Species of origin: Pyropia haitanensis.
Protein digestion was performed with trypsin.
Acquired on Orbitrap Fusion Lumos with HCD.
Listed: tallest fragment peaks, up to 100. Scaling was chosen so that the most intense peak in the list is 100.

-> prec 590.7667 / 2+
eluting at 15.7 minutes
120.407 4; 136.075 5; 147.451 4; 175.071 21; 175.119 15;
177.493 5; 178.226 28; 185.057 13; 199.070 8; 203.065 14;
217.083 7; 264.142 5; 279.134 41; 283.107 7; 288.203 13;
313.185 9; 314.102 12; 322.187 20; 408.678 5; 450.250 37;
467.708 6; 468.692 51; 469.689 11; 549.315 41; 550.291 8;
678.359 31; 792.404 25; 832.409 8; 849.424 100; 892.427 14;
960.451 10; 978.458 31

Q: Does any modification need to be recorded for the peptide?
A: Modifications to report: none.

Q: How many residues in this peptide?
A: Peptide length = 10 residues.

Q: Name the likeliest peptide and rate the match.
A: DSEGNEVQFR - confident, 99%

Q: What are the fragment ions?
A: a2 (175.071); y1 (175.119); b2-H2O (185.057); internal SE-H2O (199.070); b2 (203.065); internal SE (217.083); b3-H2O (314.102); y2 (322.187); y3 (450.250); y4 (549.315); y5 (678.359); y6 (792.404); y7-NH3 (832.409); y7 (849.424); y8-H2O (960.451); y8 (978.458)

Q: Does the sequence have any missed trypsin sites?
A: Count: 0.

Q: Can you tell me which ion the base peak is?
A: m/z 849.424 represents y7, namely the last 7 residues (GNEVQFR), charge 1+.

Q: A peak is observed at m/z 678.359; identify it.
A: It is y5 at m/z 678.359: the last 5 residues (EVQFR), charge 1+.